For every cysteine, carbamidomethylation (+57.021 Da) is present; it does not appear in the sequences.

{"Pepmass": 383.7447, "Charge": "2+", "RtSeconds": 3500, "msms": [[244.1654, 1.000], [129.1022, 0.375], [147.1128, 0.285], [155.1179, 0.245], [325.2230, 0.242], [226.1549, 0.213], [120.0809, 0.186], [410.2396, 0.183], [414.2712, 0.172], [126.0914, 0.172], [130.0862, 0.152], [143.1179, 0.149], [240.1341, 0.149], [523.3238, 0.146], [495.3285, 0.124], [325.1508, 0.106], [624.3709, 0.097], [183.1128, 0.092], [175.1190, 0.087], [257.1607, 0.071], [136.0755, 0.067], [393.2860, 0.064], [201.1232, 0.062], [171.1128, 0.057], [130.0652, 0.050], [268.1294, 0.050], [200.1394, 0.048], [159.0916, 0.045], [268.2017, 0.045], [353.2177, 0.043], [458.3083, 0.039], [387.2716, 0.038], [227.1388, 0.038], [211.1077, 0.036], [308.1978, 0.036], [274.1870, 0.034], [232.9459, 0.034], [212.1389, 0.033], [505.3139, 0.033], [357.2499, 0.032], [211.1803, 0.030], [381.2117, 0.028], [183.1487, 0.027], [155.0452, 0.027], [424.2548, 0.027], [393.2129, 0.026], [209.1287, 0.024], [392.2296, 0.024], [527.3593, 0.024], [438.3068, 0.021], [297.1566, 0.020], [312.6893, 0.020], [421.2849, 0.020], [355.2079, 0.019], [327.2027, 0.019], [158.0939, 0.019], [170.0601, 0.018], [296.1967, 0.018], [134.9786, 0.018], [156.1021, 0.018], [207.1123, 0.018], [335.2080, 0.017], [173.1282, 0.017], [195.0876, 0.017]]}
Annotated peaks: 244.1654 is y2; 129.1022 is y1-H2O; 147.1128 is y1; 226.1549 is y2-H2O; 410.2396 is b4; 130.0862 is y1-NH3; 523.3238 is b5; 495.3285 is a5; 227.1388 is y2-NH3; 308.1978 is int(PIP); 505.3139 is b5-H2O; 357.2499 is y3; 393.2129 is b4-NH3; 392.2296 is b4-H2O
Best match: PSKPIPK
Confidence: tentative, 60%
Measured neutral mass: 765.475 Da

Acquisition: Proteolytic enzyme: trypsin. MS/MS acquired on Q Exactive.